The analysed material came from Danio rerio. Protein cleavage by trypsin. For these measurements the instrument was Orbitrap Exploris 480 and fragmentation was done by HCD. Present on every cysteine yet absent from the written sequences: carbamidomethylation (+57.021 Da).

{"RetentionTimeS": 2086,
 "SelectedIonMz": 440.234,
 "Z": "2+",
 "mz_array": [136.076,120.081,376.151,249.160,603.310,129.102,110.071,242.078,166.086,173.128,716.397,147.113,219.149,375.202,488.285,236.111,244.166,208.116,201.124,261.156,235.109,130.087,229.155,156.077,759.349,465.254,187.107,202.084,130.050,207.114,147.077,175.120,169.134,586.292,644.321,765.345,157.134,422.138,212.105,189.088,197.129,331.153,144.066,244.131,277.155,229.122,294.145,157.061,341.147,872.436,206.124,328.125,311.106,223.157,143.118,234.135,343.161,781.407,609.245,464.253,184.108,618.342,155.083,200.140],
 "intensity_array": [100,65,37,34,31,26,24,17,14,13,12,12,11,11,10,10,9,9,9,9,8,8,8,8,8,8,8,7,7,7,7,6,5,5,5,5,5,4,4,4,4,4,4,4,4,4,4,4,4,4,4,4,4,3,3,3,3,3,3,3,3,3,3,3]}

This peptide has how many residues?
Length: 7 residues.

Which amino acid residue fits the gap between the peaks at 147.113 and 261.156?
Observed 114.043, residue mass 114.043, matched to asparagine (N).

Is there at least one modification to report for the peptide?
Nope.

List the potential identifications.
YLDINNK - very high, 99%

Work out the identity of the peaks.
136.076 = Y immonium | 249.160 = a(2) | 603.310 = y(5) | 129.102 = y(1)-H2O | 716.397 = y(6) | 147.113 = y(1) | 375.202 = y(3) | 488.285 = y(4) | 261.156 = y(2) | 130.087 = y(1)-NH3 | 244.131 = y(2)-NH3 | 277.155 = b(2) | 343.161 = int DIN

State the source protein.
Carboxylic ester hydrolase (cel.2, A0AB12XWH9), residues 515 to 521; the same sequence is also encoded elsewhere (other genes: 1).

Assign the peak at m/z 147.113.
The annotation at m/z 147.113 is y(1), which stands for the last residue (K), charge 1+.

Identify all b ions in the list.
b2.